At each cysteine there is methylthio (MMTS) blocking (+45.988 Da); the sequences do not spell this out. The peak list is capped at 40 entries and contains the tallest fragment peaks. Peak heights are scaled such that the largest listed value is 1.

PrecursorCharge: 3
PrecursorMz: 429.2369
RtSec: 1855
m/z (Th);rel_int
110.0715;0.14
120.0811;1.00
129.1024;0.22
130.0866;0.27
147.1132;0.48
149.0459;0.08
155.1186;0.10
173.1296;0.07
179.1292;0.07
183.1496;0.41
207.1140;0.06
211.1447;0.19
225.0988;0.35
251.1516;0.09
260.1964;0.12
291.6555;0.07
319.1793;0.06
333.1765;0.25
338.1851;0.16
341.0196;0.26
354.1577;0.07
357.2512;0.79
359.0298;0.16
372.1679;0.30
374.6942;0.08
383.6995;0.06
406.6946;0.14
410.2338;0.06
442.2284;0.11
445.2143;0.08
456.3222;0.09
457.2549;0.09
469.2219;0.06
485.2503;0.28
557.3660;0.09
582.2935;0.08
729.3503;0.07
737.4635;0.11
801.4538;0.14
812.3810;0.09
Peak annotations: 147.11 = y1, 260.20 = y2, 357.25 = y3, 179.13 = y3^2, 456.32 = y4, 557.37 = y5, 801.45 = y7, 372.17 = b3, 485.25 = b4, 291.66 = b5^2, 729.35 = b6, 129.10 = y1-H2O, 130.09 = y1-NH3, 354.16 = b3-H2O, 812.38 = b7-H2O, 406.69 = b7-H2O^2, 207.11 = a2, 457.25 = a4, 183.15 = internal LP-CO, 211.14 = internal LP, 225.10 = internal SH, 251.15 = internal HL, 338.19 = internal SHL, 445.21 = internal PM(ox)TV, 110.07 = imm. H, 120.08 = imm. F
Peptide candidates:
- FSHLPM(ox)TVPIK - 98%
Mods: oxidation on M6 | Chemical formula: C60H96N14O15S | Share of listed intensity explained: 79% | Bonds covered: 8 of 10 | Protein's organism: Saccharomyces cerevisiae | Termini: one end was not made by the enzyme | Order taken from the database: F1-H3

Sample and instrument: The sample derives from Saccharomyces cerevisiae. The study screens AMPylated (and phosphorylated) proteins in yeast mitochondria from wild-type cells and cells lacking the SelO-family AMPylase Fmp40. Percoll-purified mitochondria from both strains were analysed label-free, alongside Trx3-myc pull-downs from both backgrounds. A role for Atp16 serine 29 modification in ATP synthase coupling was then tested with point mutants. Experimental condition: material: mitochondria; method: Orbitrap Exploris 480, DDA positive mode. Proteolysis was carried out with trypsin.